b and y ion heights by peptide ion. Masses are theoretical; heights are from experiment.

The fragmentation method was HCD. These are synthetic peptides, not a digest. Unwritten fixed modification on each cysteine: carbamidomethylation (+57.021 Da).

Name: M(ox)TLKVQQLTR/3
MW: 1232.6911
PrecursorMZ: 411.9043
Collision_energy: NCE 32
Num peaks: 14
175.119 300 y(1)
249.090 110 b(2)
276.167 549 y(2)
362.174 40 b(3)
389.251 599 y(3)
436.769 689 y(7) 2+
493.311 470 y(8) 2+
517.309 519 y(4)
543.835 60 y(9) 2+
589.338 10 b(5)
645.368 729 y(5)
717.396 10 b(6)
744.436 999 y(6)
872.531 150 y(7)

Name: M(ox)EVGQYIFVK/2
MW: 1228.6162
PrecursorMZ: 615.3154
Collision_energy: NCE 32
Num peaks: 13
147.113 370 y(1)
246.181 210 y(2)
277.085 599 b(2)
376.154 470 b(3)
393.250 480 y(3)
506.334 150 y(4)
561.234 30 b(5)
669.397 210 y(5)
724.297 60 b(6)
797.456 60 y(6)
854.477 999 y(7)
953.545 519 y(8)
1082.588 90 y(9)

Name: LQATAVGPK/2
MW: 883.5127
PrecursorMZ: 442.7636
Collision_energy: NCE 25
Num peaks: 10
242.150 340 b(2)
244.166 20 y(2)
301.187 80 y(3)
313.187 40 b(3)
386.222 70 y(8) 2+
400.255 30 y(4)
471.293 30 y(5)
572.340 120 y(6)
643.377 999 y(7)
771.436 110 y(8)

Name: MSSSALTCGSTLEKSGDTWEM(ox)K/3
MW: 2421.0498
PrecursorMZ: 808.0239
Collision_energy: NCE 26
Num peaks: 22
147.113 80 y(1)
219.080 270 b(2)
294.148 130 y(2)
464.181 90 b(5)
549.250 70 y(9) 2+
577.265 60 b(6)
710.318 130 y(5)
764.353 90 y(13) 2+
792.864 120 y(14) 2+
872.879 509 y(15) 2+
882.366 90 y(7)
923.403 999 y(16) 2+
969.398 80 y(8)
979.945 879 y(17) 2+
1015.464 440 y(18) 2+
1058.980 260 y(19) 2+
1083.445 50 b(11)
1097.493 80 y(9)
1102.496 799 y(20) 2+
1146.012 549 y(21) 2+
1226.536 50 y(10)
1845.799 40 y(16)